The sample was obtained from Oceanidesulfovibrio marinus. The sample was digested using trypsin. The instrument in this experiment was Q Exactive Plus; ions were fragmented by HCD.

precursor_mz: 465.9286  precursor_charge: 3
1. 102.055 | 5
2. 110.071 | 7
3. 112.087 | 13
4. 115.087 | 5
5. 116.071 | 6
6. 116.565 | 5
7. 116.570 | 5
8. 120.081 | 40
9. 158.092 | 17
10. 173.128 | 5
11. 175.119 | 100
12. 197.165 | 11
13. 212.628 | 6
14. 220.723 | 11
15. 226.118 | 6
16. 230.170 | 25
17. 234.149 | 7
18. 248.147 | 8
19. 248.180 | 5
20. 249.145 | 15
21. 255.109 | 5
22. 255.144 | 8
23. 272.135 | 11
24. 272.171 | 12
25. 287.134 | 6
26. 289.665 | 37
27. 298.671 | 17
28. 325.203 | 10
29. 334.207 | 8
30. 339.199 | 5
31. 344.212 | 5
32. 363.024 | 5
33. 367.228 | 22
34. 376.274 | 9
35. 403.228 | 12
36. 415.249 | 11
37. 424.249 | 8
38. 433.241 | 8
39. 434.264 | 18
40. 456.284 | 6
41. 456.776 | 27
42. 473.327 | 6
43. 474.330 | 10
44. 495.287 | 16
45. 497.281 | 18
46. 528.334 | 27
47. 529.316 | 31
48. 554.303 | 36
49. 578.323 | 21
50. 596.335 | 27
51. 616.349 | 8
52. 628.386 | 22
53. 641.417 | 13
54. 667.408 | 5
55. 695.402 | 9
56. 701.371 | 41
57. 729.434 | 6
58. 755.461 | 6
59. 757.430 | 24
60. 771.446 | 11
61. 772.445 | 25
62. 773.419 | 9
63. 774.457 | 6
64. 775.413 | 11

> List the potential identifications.
[+229.1629]-HGATVFGPQPR
Chance of being right: 99%

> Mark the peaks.
110.07: immonium H
112.09: immonium R-NH3
120.08: immonium F
158.09: y1-NH3
175.12: y1
212.63: b2²⁺
226.12: int. PQ
230.17: cleaved tag
248.15: b3²⁺
249.15: y4²⁺
255.14: y2-NH3
272.17: y2
289.67: b4-H2O²⁺
298.67: b4²⁺
339.20: b5-H2O²⁺
367.23: b1
424.25: b2
495.29: b3
497.28: y4
554.30: y5
578.32: b4-H2O
596.34: b4
667.41: a5
695.40: b5
701.37: y6

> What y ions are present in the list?
y1, y2, y4, y5 and y6.